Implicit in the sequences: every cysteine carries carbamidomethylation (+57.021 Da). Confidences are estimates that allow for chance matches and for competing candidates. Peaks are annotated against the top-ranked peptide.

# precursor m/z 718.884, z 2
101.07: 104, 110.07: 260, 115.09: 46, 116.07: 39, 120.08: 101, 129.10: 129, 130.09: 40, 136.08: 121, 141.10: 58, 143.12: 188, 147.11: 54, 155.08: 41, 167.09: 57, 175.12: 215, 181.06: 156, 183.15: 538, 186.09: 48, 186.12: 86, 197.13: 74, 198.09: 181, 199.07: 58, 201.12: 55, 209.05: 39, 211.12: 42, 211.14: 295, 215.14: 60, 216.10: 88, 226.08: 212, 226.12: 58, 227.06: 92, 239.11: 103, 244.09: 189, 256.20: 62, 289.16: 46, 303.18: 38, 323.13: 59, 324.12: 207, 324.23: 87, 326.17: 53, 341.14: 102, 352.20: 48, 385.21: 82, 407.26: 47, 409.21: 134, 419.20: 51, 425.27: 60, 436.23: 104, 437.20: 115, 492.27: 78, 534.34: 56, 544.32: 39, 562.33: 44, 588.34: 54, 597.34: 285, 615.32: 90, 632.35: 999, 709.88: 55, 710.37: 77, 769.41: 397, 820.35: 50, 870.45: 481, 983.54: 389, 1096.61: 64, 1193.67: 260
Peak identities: 175.12 y1 +R, 289.16 y2 +N, 436.23 y3 +F, 632.35 y5 +PV, 769.41 y6 +H, 385.21 y6^2, 870.45 y7 +T, 983.54 y8 +L, 492.27 y8^2, 1096.61 y9 +I, 1193.67 y10 +P, 597.34 y10^2, 244.09 b2 +QD, 341.14 b3 +P, 419.20 y3-NH3, 615.32 y5-NH3, 588.34 y10-H2O^2, 226.08 b2-H2O, 227.06 b2-NH3, 323.13 b3-H2O, 324.12 b3-NH3, 437.20 b4-NH3, 101.07 a1, 216.10 a2, 709.88 precursor-H2O^2, 710.37 precursor-NH3^2, 183.15 int. PI-CO, 197.13 int. PV, 211.12 int. TH-CO, 211.14 int. PI, 215.14 int. LT, 239.11 int. TH, 324.23 int. PIL, 326.17 int. DPI, 352.20 int. LTH, 425.27 int. PILT, 562.33 int. PILTH, 110.07 imm H, 120.08 imm F
Putative IDs: {"QDPILTHPVFNR": "99%"}
Intensity explained: 78%; Backbone bonds with an ion: 9 of 11; Residues the ladder does not order: Q1-D2, P8-V9

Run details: The peptides result from digestion with trypsin. How were the spectra acquired? On Q Exactive HF, using HCD.